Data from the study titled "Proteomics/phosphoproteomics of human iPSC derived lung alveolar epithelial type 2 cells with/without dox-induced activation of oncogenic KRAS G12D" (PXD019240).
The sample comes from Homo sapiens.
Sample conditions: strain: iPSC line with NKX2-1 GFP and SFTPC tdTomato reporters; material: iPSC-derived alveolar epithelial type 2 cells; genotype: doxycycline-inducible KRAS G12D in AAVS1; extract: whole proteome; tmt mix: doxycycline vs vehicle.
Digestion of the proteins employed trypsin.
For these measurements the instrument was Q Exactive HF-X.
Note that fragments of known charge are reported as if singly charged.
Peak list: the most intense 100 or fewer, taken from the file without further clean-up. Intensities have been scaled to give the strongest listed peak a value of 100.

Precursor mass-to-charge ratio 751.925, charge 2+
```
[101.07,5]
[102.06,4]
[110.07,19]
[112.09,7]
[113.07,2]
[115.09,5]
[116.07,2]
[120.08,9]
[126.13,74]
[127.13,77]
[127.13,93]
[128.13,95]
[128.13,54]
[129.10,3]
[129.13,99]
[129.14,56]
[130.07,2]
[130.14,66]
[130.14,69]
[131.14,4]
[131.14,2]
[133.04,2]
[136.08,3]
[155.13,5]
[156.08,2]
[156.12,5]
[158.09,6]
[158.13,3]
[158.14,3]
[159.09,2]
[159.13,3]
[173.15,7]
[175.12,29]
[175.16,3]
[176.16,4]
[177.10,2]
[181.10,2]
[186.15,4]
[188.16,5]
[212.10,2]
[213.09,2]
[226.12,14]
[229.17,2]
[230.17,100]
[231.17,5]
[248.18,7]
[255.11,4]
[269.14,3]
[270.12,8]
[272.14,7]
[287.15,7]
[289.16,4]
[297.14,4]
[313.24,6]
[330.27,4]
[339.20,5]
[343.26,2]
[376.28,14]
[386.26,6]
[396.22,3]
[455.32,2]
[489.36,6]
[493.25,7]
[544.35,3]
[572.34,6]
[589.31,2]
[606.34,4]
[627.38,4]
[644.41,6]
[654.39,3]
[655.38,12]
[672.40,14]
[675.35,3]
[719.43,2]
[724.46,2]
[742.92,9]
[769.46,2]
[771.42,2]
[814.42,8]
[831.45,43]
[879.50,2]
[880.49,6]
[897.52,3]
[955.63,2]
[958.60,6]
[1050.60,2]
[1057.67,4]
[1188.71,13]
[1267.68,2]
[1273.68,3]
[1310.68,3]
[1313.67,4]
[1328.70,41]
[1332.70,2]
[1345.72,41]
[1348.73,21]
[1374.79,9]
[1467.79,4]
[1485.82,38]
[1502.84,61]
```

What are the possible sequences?
- QWK[TMT6plex]PQLGFNR	99%

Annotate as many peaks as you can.
101.07 (a1+), 112.09 (immonium R-NH3), 120.08 (immonium F), 126.13 (reporter ion), 127.13 (reporter ion), 127.13 (reporter ion), 128.13 (reporter ion), 128.13 (reporter ion), 129.13 (reporter ion), 129.14 (reporter ion), 130.14 (reporter ion), 130.14 (reporter ion), 131.14 (reporter ion), 131.14 (reporter ion), 158.09 (y1-NH3+), 159.09 (immonium W), 175.12 (y1+), 230.17 (cleaved tag), 231.17 (cleaved tag isotope), 272.14 (y2-NH3+), 287.15 (a2+), 289.16 (y2+), 297.14 (b2-H2O+), 339.20 (PQL internal), 396.22 (PQLG internal), 493.25 (y4+), 589.31 (y5-NH3+), 606.34 (y5+), 644.41 (a3+), 654.39 (b3-H2O+), 655.38 (b3-NH3+), 672.40 (b3+), 742.92 (precursor-H2O++), 769.46 (b4+), 814.42 (y7-NH3+), 831.45 (y7+), 879.50 (b5-H2O+), 880.49 (b5-NH3+), 897.52 (b5+), 1050.60 (b7-NH3+), 1188.71 (y8+), 1374.79 (y9+), 1502.84 (precursor+)

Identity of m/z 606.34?
For m/z 606.34, the assignment is y5+: the last 5 residues (LGFNR), charge 1+.

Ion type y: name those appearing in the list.
y1, y2, y4, y5, y7, y8 and y9.